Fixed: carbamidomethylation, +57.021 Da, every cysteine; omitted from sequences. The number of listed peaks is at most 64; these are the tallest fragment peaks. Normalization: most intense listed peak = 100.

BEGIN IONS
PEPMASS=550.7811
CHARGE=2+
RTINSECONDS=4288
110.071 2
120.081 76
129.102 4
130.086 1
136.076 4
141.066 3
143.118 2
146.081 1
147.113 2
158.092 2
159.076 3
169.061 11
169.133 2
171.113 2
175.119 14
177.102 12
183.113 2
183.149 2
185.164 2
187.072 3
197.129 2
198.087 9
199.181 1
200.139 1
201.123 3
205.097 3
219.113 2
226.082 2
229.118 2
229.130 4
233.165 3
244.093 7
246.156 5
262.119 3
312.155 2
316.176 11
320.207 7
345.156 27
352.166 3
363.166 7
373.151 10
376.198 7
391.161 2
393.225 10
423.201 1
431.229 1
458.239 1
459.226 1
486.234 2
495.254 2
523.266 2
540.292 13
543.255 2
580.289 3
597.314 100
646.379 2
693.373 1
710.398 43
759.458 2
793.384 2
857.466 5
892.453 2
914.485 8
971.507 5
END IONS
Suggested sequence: EGGFLGFFAR (99%)
Mods: none
Chemical formula: C53H73N13O13
Error: +2.3 ppm
Explained intensity: 78%
Bonds covered: 9 of 9
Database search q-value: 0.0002
Protein: Flagellar biosynthesis protein FlhF (flhF, A0A857DJX5)
Neutral mass: 1099.548 Da
Fragment ions: {"597.31": "y5", "120.08": "Imm-F", "710.40": "y6", "175.12": "y1", "540.29": "y4", "177.10": "internal GF-CO", "169.06": "b2-H2O", "393.23": "y3", "373.15": "b4-H2O", "914.49": "y8", "363.17": "a4", "244.09": "b3", "376.20": "y3-NH3", "857.47": "y7", "971.51": "y9", "246.16": "y2", "229.13": "y2-NH3", "187.07": "b2", "352.17": "internal GFF", "262.12": "internal GGF", "580.29": "y5-NH3", "205.10": "internal GF", "159.08": "a2", "158.09": "y1-NH3", "143.12": "internal LG-CO", "219.11": "internal FA", "226.08": "b3-H2O", "486.23": "b5-H2O", "391.16": "b4", "171.11": "internal LG", "543.26": "b6-H2O", "523.27": "y4-NH3", "423.20": "internal GFFA", "693.37": "y6-NH3"}

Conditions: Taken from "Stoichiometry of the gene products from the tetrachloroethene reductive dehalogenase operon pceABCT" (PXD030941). The material is from Dehalobacter restrictus. Proteins were subjected to digestion with trypsin. Precursors were fragmented using HCD; instrument: Orbitrap Exploris 480.